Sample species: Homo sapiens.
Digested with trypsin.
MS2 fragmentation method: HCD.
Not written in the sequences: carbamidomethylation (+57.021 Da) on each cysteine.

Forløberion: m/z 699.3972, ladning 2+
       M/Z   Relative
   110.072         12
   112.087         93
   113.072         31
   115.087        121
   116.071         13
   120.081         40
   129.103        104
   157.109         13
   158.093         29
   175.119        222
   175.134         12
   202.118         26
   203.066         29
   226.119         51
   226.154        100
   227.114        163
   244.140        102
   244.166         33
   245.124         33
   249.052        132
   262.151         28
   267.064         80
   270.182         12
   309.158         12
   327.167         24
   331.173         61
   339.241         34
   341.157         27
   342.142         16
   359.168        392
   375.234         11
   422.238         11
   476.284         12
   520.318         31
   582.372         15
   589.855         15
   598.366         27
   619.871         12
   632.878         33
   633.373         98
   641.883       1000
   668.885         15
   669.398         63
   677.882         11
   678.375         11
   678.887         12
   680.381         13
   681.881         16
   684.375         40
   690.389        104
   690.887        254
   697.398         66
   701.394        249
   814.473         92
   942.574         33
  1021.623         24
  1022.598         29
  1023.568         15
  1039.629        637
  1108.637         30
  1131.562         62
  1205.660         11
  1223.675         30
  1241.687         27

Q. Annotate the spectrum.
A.
y1 175.119
y2 262.151
y3 375.234
y4 476.284
y6 701.394
y7 814.473
y8 942.574
y9 1039.629
y9²⁺ 520.318
y10²⁺ 598.366
y11²⁺ 641.883
b2 203.066
b3 359.168
b6 697.398
b9 1023.568
b11 1223.675
y1-H2O 157.109
y1-NH3 158.093
y2-H2O 244.140
y2-NH3 245.124
y6-NH3 684.375
y9-H2O 1021.623
y9-NH3 1022.598
y10-NH3²⁺ 589.855
y11-H2O²⁺ 632.878
y11-NH3²⁺ 633.373
b3-H2O 341.157
b3-NH3 342.142
b6-NH3 680.381
b11-H2O 1205.660
a3 331.173
precursor-H2O²⁺ 690.389
precursor-NH3²⁺ 690.887
int(PQ) 226.119
int(PK) 226.154
int(PQT-H2O) 309.158
int(PQT) 327.167
int(PKL) 339.241
imm. R-NH3 112.087

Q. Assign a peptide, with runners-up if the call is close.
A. DSRPKLPQTLSR - 0.99

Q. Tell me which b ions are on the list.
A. b2, b3, b6, b9 and b11.